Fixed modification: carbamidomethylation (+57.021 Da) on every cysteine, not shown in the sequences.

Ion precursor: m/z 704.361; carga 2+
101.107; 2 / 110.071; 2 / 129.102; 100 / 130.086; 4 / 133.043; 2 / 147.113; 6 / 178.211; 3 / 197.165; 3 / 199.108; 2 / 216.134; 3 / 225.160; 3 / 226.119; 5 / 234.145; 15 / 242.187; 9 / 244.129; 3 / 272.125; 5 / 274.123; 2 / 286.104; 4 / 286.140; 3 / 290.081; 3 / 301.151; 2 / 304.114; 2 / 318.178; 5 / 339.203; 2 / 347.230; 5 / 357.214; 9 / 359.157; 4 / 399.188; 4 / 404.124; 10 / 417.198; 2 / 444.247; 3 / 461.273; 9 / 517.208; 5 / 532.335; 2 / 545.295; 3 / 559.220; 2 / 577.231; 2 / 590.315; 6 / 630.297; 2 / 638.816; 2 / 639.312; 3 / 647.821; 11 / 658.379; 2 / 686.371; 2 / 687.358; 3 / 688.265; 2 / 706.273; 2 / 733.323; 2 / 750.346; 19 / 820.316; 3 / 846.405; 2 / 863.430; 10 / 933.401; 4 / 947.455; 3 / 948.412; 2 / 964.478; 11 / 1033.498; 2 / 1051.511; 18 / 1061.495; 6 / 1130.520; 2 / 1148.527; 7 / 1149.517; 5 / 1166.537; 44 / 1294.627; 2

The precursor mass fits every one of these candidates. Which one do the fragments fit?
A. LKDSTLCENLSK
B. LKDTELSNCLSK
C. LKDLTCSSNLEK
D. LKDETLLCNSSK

Best fit: A
Looking at matched b and y ions, we get 19 for A, 10 for B, 8 for C and 8 for D.

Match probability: 0.99
Fragment matches:
101.107 imm(K)
129.102 y1-18
130.086 y1-17
133.043 imm(C(cam))
147.113 y1
216.134 y2-18
225.160 b2-17
234.145 y2
242.187 b2
244.129 int. KD
274.123 int. LC
286.104 int. DST-18
290.081 int. CE
304.114 int. DST
339.203 b3-18
347.230 y3
357.214 b3
404.124 int. CEN
417.198 int. DSTL
444.247 b4
461.273 y4
517.208 int. LCEN
545.295 b5
590.315 y5
638.816 y11-18^2
639.312 y11-17^2
647.821 y11^2
658.379 b6
733.323 y6-17
750.346 y6
846.405 y7-17
863.430 y7
947.455 b8
964.478 y8
1033.498 y9-18
1051.511 y9
1061.495 b9
1148.527 y10-18
1149.517 y10-17
1166.537 y10
1294.627 y11